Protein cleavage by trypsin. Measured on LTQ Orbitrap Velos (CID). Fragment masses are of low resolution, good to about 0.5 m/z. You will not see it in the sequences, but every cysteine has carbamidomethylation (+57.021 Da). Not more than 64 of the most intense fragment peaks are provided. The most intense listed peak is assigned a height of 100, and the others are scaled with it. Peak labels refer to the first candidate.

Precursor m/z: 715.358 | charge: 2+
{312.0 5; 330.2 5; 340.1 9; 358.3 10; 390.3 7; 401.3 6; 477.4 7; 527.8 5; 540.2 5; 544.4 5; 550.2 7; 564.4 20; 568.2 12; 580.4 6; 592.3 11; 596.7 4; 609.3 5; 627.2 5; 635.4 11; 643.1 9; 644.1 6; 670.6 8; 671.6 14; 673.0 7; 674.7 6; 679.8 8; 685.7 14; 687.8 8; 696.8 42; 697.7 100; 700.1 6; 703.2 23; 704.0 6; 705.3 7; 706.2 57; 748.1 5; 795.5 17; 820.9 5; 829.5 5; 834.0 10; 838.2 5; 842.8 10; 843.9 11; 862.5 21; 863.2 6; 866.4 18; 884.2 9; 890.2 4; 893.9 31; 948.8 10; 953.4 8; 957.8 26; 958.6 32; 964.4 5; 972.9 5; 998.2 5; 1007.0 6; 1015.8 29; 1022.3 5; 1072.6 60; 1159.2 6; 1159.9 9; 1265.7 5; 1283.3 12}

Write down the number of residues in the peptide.
Its length is 13 residues.

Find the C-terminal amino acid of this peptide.
Lysine (K)

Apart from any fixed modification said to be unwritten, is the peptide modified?
Yes, as follows: formylation on the N-terminus.

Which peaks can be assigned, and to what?
y3 +GWK at 390.3, y4 +S at 477.4, y5 +S at 564.4, y6 +A at 635.4, y8 +NL at 862.5, y10 +PI at 1072.6, y11 +S at 1159.9, y11^2+ at 580.4, b3 +(fo)-NQS at 358.3, b5 +PI at 568.2, b7 +NL at 795.5, b8 +A at 866.4, b9 +S at 953.4, y9-NH3 at 958.6, b3-H2O at 340.1, b5-H2O at 550.2, b12-H2O at 1265.7, a3 at 330.2, a5 at 540.2, precursor-H2O^2+ at 706.2

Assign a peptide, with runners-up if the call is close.
(fo)-NQSPINLASSGWK [fairly confident]

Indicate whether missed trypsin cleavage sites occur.
Missed sites: 0.